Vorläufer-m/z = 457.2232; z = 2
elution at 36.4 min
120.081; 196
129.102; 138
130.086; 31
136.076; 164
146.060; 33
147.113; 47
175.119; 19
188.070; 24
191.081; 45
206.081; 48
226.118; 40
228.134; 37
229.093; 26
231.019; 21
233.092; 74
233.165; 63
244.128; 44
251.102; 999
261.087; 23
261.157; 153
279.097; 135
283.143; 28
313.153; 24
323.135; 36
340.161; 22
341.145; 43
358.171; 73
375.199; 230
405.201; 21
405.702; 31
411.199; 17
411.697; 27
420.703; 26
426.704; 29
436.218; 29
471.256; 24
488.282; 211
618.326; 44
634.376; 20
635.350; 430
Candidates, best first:
* DYFLNNK | 99%
Modifications: none; Calculated mass: 912.4341 Da; Precursor mass error: -2.5 ppm; Backbone bonds with an ion: 5 of 6; Taxon: Homo sapiens
Explained peaks: {"120.081": "immonium F", "129.102": "y1-H2O", "130.086": "y1-NH3", "136.076": "immonium Y", "147.113": "y1", "228.134": "LN internal", "229.093": "NN internal", "244.128": "y2-NH3", "251.102": "a2", "261.087": "b2-H2O", "261.157": "y2", "279.097": "b2", "358.171": "y3-NH3", "375.199": "y3", "471.256": "y4-NH3", "488.282": "y4", "618.326": "y5-NH3", "635.350": "y5"}

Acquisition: The sample was obtained from Homo sapiens. The digestion used trypsin. Fragmentation by HCD.